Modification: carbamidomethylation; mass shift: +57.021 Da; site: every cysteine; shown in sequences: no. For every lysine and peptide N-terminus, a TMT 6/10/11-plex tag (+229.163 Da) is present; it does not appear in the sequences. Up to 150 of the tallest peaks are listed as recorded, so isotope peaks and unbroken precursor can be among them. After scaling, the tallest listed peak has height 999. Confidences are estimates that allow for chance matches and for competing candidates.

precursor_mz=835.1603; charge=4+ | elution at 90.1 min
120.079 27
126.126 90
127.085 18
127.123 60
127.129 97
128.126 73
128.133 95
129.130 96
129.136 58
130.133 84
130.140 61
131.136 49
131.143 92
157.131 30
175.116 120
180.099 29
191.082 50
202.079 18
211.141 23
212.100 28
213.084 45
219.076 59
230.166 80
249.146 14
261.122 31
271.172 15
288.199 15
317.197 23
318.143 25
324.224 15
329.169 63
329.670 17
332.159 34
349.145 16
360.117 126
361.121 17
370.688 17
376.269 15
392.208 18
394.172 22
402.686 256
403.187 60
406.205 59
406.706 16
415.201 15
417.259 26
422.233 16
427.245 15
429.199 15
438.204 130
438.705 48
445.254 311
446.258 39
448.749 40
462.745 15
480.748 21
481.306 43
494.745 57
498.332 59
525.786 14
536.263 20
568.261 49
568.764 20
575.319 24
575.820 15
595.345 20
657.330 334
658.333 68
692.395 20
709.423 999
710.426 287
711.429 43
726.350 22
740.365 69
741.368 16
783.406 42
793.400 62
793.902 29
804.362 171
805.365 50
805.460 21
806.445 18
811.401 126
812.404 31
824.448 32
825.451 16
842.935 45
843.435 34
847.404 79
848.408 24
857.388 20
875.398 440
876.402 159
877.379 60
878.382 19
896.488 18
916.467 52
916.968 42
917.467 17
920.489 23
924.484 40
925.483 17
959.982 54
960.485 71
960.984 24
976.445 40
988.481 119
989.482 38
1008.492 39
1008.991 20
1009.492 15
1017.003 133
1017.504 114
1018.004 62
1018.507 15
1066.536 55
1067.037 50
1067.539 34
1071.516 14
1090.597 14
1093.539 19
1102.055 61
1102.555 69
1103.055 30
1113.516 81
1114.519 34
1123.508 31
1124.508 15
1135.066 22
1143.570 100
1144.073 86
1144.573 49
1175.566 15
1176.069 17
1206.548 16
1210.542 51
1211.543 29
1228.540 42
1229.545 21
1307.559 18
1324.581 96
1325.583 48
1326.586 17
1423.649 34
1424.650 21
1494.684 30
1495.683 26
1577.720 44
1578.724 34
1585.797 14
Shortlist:
1. SQPDM[Oxidation]AIM[Oxidation]AVNSFVKDCEDPNPLIR | 99%
Mods: oxidation on M5 and oxidation on M8; Theoretical neutral mass: 3336.6558 Da; Error: -13.1 ppm; Share of listed intensity explained: 79%; Protein match: AP-2 complex subunit beta (Ap2b1, Q9DBG3); Location: 79-103; Protein's organism: Mus musculus; Observed mass: 3336.612 Da; Stretches of unproven order: P3-D4, C17-E18, P20-N21, P22-L23
Peak labels: y1 (175.12), y2 (288.20), y4 (498.33), y6 (709.42), y7 (824.45), y9 (1113.52), y10 (1228.54), y11 (1585.80), y11^2 (793.40), y12^2 (842.94), y13^2 (916.47), y14^2 (959.98), y15^2 (1017.00), y16^2 (1066.54), y17^2 (1102.06), y18^2 (1175.57), b1 (317.20), b2 (445.25), b4 (657.33), b5 (804.36), b6 (875.40), b7 (988.48), b9 (1206.55), y2-NH3 (271.17), y4-NH3 (481.31), y5-NH3 (595.35), y6-NH3 (692.40), y7-H2O (806.45), y10-H2O (1210.54), y15-NH3^2 (1008.49), y17-NH3^2 (1093.54), y18-CH4SO^2 (1143.57), b2-H2O (427.25), b5-CH4SO (740.37), b6-CH4SO (811.40), b6-H2O (857.39), b7-CH4SO (924.48), b8-CH4SO (1071.52), a2 (417.26), a6 (847.40), a7 (960.49), int M[Oxidation]A-CO (191.08), int NS (202.08), int PL (211.14), int PN (212.10), int PD (213.08), int M[Oxidation]A (219.08), int IM[Oxidation] (261.12), int M[Oxidation]AV (318.14), int PLI (324.22), int M[Oxidation]AI (332.16), int NSF (349.15), int PDM[Oxidation] (360.12), int PNPL (422.23), F immonium (120.08), whole tag (230.17), tag reporter (126.13), tag reporter (127.12), tag reporter (127.13), tag reporter (128.13), tag reporter (128.13), tag reporter (129.13), tag reporter (129.14), tag reporter (130.13), tag reporter (130.14), tag reporter (131.14), tag reporter (131.14), int PDM[Oxidation] iso1 (361.12), b2 iso1 (446.26), b4 iso1 (658.33), y6 iso1 (710.43), y6 iso2 (711.43), b5-CH4SO iso1 (741.37), y11^2 iso1 (793.90), b5 iso1 (805.37), b6-CH4SO iso1 (812.40), y7 iso1 (825.45), y12^2 iso1 (843.44), a6 iso1 (848.41), b6 iso1 (876.40), y13^2 iso1 (916.97), y13^2 iso2 (917.47), b7-CH4SO iso1 (925.48), b7 iso1 (989.48), y15-NH3^2 iso1 (1008.99), y15-NH3^2 iso2 (1009.49), y15^2 iso1 (1017.50), y15^2 iso2 (1018.00), y15^2 iso3 (1018.51), y16^2 iso1 (1067.04), y16^2 iso2 (1067.54), y17^2 iso1 (1102.56), y17^2 iso2 (1103.06), y9 iso1 (1114.52), y18-CH4SO^2 iso1 (1144.07), y18-CH4SO^2 iso2 (1144.57), y18^2 iso1 (1176.07), y10-H2O iso1 (1211.54), y10 iso1 (1229.55)

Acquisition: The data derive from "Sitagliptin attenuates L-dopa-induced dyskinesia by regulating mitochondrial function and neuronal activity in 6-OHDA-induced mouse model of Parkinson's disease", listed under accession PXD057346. The material is from Mus musculus. Recorded for this sample: run type: fraction series; material: striatum; mixed conditions: vehicle + L-dopa and sitagliptin + L-dopa; fraction: fraction 01. Cleaved with trypsin. Instrument = Orbitrap Exploris 240; fragmentation = HCD.